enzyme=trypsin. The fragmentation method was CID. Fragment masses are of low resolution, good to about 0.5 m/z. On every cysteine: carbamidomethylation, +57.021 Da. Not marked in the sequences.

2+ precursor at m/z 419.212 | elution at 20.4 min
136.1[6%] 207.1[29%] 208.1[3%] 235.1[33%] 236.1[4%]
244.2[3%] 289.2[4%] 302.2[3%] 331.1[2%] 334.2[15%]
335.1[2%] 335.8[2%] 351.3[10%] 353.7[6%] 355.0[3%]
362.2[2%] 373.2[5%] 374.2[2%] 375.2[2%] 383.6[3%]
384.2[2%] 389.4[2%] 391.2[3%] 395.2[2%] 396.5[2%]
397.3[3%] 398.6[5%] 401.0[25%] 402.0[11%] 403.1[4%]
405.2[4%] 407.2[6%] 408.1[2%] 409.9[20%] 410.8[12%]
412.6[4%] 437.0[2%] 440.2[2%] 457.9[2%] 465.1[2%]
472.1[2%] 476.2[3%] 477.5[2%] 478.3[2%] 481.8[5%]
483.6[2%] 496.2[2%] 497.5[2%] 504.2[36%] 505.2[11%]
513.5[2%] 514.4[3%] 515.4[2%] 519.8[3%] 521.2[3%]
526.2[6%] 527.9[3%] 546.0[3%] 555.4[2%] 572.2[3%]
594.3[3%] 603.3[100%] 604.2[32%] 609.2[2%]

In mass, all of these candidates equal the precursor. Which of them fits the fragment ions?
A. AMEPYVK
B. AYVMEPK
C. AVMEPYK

Option B. Count of matched b and y ions: 1 for A, 10 for B and 5 for C.

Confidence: highly likely
Identified fragments:
  136.1 Imm-Y
  207.1 a2
  235.1 b2
  244.2 y2
  334.2 b3
  373.2 y3
  504.2 y4
  505.2 y4 13C
  594.3 b5
  603.3 y5
  604.2 y5 13C